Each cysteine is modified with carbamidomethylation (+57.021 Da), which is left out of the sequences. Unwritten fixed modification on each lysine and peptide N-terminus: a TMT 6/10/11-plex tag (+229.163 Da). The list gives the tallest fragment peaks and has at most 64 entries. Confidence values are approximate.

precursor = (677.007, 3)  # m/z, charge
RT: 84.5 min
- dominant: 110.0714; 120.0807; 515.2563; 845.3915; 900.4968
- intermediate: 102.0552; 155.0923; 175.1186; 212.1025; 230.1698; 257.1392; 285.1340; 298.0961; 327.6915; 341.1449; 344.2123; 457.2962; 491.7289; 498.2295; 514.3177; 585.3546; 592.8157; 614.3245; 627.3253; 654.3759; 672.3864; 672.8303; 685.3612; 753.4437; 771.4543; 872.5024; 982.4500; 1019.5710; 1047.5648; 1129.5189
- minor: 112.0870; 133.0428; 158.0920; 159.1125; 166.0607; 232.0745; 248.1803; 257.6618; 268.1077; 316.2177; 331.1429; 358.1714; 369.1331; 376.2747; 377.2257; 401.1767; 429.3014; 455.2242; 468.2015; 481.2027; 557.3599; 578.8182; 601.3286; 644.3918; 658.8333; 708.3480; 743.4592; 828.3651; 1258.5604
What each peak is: y1+ = 175.1186 | y4+ = 515.2563 | y5+ = 614.3245 | y6+ = 685.3612 | y7+ = 845.3915 | y8+ = 982.4500 | y8++ = 491.7289 | y9+ = 1129.5189 | y10+ = 1258.5604 | b1+ = 344.2123 | b2+ = 457.2962 | b3+ = 514.3177 | b4+ = 585.3546 | b5+ = 672.3864 | b6+ = 771.4543 | b7+ = 900.4968 | b8+ = 1047.5648 | b9++ = 592.8157 | b10++ = 672.8303 | b11++ = 708.3480 | y1-NH3+ = 158.0920 | y3-NH3+ = 401.1767 | y4-NH3+ = 498.2295 | y7-NH3+ = 828.3651 | b5-H2O+ = 654.3759 | b6-H2O+ = 753.4437 | a1+ = 316.2177 | a2+ = 429.3014 | a4+ = 557.3599 | a5+ = 644.3918 | a6+ = 743.4592 | a7+ = 872.5024 | a8+ = 1019.5710 | internal PN = 212.1025 | internal CA = 232.0745 | internal FH-CO = 257.1392 | internal FH = 285.1340 | internal HC = 298.0961 | internal CAV = 331.1429 | internal PNE = 341.1449 | internal HCA = 369.1331 | internal HCAV = 468.2015 | imm. E = 102.0552 | imm. H = 110.0714 | imm. R-NH3 = 112.0870 | imm. F = 120.0807 | imm. C(cam) = 133.0428 | intact tag = 230.1698
Suggested sequence: NIGASVEFHCAVPNER
Probability: 0.99
Runners-up: -
Modifications: only the fixed ones; Formula: C84[13C]4H138N25[15N]O27S; Explained intensity: 92%; Bond coverage: 13 of 15; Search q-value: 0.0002; Order taken from the database: P13-E15

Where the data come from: The sample originates from Mus musculus. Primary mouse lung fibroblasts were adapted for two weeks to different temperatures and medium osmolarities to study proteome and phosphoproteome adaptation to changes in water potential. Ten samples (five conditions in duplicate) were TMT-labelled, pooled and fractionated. The sample: material: primary lung fibroblasts; tmt channels: control, hypoosmotic, hyperosmotic, low temperature, high temperature (duplicates) mixed in one run. Proteins were digested with trypsin. Instrument = Q Exactive; fragmentation = HCD.